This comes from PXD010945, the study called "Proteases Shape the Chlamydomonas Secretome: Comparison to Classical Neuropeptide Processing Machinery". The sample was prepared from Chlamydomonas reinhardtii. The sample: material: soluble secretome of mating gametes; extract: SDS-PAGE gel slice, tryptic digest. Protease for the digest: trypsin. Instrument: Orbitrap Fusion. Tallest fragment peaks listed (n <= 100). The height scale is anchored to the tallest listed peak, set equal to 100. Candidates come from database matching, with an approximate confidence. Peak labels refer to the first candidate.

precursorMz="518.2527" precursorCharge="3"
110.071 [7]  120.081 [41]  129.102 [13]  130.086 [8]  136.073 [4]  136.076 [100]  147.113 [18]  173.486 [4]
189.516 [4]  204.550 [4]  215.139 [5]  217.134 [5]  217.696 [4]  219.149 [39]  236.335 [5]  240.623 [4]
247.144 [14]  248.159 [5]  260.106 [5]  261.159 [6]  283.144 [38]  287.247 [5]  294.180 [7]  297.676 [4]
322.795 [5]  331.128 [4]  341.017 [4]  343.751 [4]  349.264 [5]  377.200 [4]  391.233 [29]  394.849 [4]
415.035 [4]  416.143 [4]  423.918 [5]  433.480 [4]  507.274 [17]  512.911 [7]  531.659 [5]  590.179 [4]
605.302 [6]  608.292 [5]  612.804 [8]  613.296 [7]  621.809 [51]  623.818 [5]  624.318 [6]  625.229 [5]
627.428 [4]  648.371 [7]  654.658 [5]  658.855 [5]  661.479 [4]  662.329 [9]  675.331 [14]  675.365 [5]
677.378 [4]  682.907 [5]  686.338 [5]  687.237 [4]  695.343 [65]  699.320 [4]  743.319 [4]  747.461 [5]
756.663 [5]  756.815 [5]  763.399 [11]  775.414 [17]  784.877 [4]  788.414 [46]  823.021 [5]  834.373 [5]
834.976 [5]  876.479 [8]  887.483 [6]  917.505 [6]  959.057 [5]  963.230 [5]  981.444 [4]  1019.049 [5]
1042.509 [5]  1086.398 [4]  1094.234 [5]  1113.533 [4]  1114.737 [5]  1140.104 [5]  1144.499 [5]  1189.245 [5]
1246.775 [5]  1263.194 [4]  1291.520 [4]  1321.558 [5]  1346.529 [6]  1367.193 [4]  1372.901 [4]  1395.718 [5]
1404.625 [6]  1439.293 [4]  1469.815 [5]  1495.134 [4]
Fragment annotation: y1 = 147.113, y2 = 294.180, y3 = 391.233, y5 = 648.371, y6 = 763.399, y7 = 876.479, y8++ = 507.274, y10++ = 621.809, y11++ = 695.343, y1-H2O = 129.102, y1-NH3 = 130.086, y10-H2O++ = 612.804, y10-NH3++ = 613.296, y11-H2O++ = 686.338, b9-H2O = 1144.499, a2 = 283.144, Imm-H = 110.071, Imm-F = 120.081, Imm-Y = 136.076
Candidate peptides:
* YFNDHLDKEPFK (99%)
Modified residues: none | Elemental formula: C73H101N17O21 | Calculated mass: 1551.7358 Da | Explained intensity: 47% | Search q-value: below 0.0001